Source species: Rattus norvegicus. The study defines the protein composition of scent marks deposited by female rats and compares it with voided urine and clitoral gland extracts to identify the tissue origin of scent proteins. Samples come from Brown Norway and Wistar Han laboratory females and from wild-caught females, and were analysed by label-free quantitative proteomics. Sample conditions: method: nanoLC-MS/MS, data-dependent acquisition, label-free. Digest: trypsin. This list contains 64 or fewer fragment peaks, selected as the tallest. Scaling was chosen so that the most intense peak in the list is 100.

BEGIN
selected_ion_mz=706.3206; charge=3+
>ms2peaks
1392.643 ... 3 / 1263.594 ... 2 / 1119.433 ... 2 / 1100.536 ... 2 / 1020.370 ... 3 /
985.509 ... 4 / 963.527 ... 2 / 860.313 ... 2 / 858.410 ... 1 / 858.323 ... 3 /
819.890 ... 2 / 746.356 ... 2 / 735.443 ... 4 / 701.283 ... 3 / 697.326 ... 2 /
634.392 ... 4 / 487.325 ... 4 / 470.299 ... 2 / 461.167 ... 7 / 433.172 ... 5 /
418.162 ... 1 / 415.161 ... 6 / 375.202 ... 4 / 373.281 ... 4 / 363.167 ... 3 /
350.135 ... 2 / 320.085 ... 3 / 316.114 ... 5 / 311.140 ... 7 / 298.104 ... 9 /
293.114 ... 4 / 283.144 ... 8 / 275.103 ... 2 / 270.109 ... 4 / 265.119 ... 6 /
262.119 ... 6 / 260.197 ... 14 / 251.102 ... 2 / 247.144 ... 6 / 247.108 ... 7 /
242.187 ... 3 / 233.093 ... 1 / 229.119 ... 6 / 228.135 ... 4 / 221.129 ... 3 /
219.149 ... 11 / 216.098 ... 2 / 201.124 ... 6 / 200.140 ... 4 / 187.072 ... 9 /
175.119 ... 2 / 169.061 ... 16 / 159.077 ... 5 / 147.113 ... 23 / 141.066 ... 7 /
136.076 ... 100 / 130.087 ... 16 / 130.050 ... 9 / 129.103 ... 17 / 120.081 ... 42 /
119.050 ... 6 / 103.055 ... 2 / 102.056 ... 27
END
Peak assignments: [(102.056, "a1"), (120.081, "immonium F"), (129.103, "y1-18"), (130.087, "y1-17"), (136.076, "immonium Y"), (147.113, "y1"), (159.077, "a2"), (169.061, "b2-18"), (187.072, "b2"), (200.140, "internal-NI-28"), (201.124, "internal-VE-28"), (216.098, "internal-NT"), (219.149, "internal-FV-28"), (228.135, "internal-NI"), (229.119, "internal-VE"), (242.187, "y2-18"), (247.144, "internal-FV"), (260.197, "y2"), (262.119, "internal-FN"), (265.119, "internal-EY-28"), (275.103, "internal-EY-18"), (283.144, "internal-YF-28"), (293.114, "internal-EY"), (298.104, "b3-18"), (311.140, "internal-YF"), (316.114, "b3"), (350.135, "internal-GEY"), (363.167, "internal-NTF"), (373.281, "y3"), (375.202, "internal-FNI"), (461.167, "b4-18"), (470.299, "y4-17"), (487.325, "y4"), (634.392, "y5"), (735.443, "y6"), (746.356, "y13(2+)"), (819.890, "y14(2+)"), (963.527, "y9"), (1100.536, "y10"), (1263.594, "y11"), (1392.643, "y12")]
Possible sequences:
  EGEYFVEYDGGNTFNILK plus a sodium ion in place of a proton (+21.982 Da), site not determined, probability 0.90
Species: Rattus norvegicus